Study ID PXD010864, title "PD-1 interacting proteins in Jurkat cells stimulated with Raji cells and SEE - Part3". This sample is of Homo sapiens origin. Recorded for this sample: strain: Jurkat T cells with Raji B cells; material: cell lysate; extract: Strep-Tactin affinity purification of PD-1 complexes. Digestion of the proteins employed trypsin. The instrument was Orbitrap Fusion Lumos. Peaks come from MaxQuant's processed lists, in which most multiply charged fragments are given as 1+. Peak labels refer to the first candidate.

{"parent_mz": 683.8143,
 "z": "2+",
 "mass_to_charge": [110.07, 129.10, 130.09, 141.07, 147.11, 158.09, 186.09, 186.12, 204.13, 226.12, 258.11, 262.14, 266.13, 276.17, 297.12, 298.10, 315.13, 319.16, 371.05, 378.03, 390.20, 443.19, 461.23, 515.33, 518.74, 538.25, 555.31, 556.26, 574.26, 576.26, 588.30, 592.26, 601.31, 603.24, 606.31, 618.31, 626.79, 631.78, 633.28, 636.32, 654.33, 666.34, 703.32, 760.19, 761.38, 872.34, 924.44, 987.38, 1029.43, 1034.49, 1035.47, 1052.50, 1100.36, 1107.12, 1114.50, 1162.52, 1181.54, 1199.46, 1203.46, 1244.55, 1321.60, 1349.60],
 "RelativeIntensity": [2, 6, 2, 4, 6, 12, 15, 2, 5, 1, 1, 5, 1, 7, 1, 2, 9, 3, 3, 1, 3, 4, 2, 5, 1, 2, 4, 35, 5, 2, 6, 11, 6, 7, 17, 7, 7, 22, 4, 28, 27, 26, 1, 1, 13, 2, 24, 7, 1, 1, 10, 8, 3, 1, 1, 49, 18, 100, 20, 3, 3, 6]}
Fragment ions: y1+ +K 147.11 | y2+ +D 262.14 | y4+ +QA 461.23 | y5+ +D[Carbamidomethyl] 633.28 | y6+ +K 761.38 | y7+ +Y 924.44 | y8+ +Q 1052.50 | y9+ +E 1181.54 | y10++ +A 626.79 | b2+ +NA 186.09 | b3+ +E 315.13 | b4+ +Q 443.19 | y1-H2O+ 129.10 | y1-NH3+ 130.09 | y8-H2O+ 1034.49 | y8-NH3+ 1035.47 | b3-H2O+ 297.12 | b3-NH3+ 298.10 | a2+ 158.09
Rank 1: NAEQYKD[Carbamidomethyl]QADK (25%) or NAEQYK[Carbamidomethyl]DQADK (25%) or NAEQYKDQAD[Carbamidomethyl]K (25%) or something unlisted (25%)
The site of the modification is ambiguous.
Neutral mass: 1365.614 Da